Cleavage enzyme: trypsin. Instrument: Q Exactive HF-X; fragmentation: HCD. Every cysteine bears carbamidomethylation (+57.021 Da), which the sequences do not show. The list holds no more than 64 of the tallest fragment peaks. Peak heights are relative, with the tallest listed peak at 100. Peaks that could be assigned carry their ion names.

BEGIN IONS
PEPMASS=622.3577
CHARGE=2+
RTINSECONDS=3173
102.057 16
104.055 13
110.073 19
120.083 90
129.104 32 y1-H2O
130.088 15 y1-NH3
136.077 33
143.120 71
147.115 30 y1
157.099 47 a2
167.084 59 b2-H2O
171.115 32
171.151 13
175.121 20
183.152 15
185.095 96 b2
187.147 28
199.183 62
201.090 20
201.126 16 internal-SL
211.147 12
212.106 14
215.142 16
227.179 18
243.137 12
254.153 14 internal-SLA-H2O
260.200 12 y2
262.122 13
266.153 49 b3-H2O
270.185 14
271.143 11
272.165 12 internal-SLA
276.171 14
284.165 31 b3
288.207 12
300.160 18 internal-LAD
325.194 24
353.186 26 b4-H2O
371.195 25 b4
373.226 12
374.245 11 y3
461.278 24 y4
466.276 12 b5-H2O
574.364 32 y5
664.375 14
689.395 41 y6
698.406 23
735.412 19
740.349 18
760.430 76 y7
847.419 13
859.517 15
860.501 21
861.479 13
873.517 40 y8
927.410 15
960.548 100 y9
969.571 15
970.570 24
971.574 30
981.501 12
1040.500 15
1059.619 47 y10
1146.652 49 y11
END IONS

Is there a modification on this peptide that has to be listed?
Nope.

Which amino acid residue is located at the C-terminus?
Lysine, symbol K.

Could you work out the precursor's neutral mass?
1242.701 Da, i.e. (m/z − 1.00728) × 2.

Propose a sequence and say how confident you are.
PSVSLADLSNLK
ID confidence: 99%
Alternatives: -

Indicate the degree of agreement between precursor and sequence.
The error is +15.2 ppm, given a calculated m/z of 622.3483.